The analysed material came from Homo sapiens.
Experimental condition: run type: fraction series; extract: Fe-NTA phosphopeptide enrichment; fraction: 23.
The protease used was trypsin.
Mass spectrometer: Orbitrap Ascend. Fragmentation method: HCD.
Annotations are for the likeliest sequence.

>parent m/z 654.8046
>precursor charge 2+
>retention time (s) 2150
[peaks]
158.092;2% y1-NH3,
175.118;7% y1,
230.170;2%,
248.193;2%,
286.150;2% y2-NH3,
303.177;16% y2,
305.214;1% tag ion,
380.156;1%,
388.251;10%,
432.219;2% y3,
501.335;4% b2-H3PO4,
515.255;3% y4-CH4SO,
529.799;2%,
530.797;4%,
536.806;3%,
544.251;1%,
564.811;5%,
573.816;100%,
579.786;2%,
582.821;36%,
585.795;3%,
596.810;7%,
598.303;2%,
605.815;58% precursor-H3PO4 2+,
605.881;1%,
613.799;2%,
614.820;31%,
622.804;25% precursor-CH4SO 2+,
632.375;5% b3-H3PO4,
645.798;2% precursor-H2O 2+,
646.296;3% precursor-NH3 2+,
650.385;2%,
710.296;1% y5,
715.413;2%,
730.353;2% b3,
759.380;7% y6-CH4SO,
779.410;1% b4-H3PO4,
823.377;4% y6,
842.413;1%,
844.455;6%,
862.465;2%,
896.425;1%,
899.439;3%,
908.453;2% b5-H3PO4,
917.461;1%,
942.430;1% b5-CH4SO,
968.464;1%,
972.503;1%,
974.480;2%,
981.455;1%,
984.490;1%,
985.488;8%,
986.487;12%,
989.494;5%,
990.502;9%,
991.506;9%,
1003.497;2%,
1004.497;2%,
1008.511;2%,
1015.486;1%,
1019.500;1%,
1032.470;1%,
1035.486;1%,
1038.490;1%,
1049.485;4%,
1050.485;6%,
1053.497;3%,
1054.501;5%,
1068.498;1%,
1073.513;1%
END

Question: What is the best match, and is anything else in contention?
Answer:
  [TMTpro]-T[Phospho]LMM[Oxidation]EQR [99%]

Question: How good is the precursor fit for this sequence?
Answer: Theory gives m/z 654.8043; the error is then +0.5 ppm.

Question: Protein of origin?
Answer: Solute carrier family 12 member 6 (SLC12A6, Q9UHW9), residues 991 to 997; it is shared, with other genes numbering 2.